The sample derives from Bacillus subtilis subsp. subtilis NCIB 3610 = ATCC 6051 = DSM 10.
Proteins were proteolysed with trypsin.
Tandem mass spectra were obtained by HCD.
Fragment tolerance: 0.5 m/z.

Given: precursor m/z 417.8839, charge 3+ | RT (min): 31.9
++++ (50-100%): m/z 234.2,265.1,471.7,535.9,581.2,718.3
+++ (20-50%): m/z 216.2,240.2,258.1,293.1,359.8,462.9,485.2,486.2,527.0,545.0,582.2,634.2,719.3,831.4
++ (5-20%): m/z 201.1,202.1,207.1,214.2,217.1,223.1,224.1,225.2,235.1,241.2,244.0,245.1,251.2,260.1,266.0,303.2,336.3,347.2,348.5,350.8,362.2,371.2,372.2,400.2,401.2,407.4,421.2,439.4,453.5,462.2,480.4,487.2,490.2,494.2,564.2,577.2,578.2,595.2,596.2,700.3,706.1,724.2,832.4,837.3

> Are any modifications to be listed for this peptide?
None to report.

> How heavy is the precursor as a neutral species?
1250.630 Da, calculated as (m/z − 1.00728) × 3.

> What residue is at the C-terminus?
Lysine, i.e. K.

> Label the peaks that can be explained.
234.2 y2, 347.2 y3, 494.2 y4, 581.2 y5, 718.3 y6, 359.8 y6^2+, 831.4 y7, 480.4 y8^2+, 545.0 y9^2+, 293.1 b2, 336.3 b5^2+, 265.1 a2, 582.2 y5 13C, 719.3 y6 13C, 832.4 y7 13C

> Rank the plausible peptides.
YEQIHSFLSK
Match confidence: very strong
Other contenders: none in contention

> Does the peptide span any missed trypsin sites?
No, none.